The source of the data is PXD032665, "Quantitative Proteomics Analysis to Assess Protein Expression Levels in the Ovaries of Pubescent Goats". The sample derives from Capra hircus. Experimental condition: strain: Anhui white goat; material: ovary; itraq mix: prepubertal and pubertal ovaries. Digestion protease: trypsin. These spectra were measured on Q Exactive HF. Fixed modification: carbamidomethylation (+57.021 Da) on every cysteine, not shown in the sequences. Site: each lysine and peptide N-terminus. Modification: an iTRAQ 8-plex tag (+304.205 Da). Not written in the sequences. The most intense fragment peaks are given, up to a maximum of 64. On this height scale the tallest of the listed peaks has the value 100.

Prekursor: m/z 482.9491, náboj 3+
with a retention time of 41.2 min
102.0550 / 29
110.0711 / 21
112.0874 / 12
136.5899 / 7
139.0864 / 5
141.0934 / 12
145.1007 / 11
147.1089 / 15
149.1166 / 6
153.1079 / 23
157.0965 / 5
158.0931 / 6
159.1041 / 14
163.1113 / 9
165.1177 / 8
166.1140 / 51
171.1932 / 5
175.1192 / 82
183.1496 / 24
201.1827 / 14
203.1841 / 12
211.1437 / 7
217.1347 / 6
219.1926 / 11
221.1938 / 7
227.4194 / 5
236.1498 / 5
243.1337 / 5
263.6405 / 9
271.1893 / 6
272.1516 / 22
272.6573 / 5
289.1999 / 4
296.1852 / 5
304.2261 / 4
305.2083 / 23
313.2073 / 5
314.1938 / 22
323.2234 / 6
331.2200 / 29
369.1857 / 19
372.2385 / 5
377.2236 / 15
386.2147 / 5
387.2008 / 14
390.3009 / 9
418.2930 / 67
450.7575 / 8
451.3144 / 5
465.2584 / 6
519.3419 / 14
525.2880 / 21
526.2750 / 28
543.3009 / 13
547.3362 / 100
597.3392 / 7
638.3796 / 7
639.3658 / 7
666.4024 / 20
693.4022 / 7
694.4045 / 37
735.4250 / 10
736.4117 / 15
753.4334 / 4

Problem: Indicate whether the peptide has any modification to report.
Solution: No modification to report.

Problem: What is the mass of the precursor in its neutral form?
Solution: Neutral mass = 3 × (m/z − 1.00728) = 1445.825 Da.

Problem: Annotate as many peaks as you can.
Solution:
ion	m/z
y1	175.1192
y2	331.2200
y2++	166.1140
y4	543.3009
y4++	272.1516
y6	753.4334
y6++	377.2236
y7++	450.7575
b1	418.2930
b2	547.3362
b3	694.4045
y1-NH3	158.0931
y2-H2O	313.2073
y2-NH3	314.1938
y4-H2O	525.2880
y4-NH3	526.2750
y4-NH3++	263.6405
y5-H2O	638.3796
y5-NH3	639.3658
y6-H2O	735.4250
y6-NH3	736.4117
a1	390.3009
a2	519.3419
a3	666.4024
internal PL-CO	183.1496
internal PL	211.1437
internal PDR	369.1857
immonium E	102.0550
immonium R-NH3	112.0874

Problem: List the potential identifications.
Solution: IEFPLPDRR
Certainty: 0.99

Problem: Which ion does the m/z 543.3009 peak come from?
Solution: The ion at m/z 543.3009 is y4, corresponding to the last 4 residues (PDRR), charge 1+.

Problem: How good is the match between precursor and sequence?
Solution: Taking 482.9505 as the calculated m/z, the error equals -3.0 ppm.

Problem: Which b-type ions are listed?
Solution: b1, b2 and b3.

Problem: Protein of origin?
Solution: 26S proteasome regulatory subunit 6B (PSMC4, A0A452EVH8), residues 331 to 339 (other genes whose proteins hold it: 1).